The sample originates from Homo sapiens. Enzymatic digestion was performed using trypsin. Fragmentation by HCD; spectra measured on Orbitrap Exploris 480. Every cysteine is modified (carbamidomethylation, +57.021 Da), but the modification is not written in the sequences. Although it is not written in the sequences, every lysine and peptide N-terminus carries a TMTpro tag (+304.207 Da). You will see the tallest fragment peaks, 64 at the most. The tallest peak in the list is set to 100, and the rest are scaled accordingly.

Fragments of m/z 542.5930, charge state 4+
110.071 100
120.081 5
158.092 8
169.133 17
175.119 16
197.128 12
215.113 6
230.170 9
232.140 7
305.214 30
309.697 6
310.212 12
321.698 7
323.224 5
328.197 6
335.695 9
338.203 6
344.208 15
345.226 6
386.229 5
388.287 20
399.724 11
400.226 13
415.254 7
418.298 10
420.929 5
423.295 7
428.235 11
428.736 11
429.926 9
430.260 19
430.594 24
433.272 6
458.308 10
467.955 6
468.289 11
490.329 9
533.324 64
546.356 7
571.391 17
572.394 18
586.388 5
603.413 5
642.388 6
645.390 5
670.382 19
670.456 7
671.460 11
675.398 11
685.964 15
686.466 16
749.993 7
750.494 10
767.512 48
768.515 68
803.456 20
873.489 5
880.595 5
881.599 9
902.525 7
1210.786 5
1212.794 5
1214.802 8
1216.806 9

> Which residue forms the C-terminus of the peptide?
Arginine, i.e. R.

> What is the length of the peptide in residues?
14 amino acid residues.

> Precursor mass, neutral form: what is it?
Taking the proton mass 1.00728 off the m/z and then multiplying by 4 gives 2166.343 Da.

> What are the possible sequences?
IDHQGKLPVLLLGR (secure)

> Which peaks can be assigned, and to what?
110.071: H immonium, 533.324: b2, 767.512: y7, 305.214: tag ion, 670.382: b3, 169.133: int(PV-CO), 571.391: y5, 175.119: y1, 310.212: int(LPV), 197.128: int(PV), 428.736: b5++ 13C, 428.235: b5++, 399.724: b4++, 458.308: y4, 418.298: b1, 335.695: b3++, 490.329: int(GK), 429.926: b6+++, 158.092: y1-NH3, 670.456: y6, 423.295: int(LPVL), 232.140: y2, 642.388: a3, 345.226: y3, 328.197: y3-NH3, 215.113: y2-NH3, 603.413: int(GKL), 880.595: y8

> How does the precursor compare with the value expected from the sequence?
The calculated value is m/z 542.5947, and the resulting error is -3.2 ppm.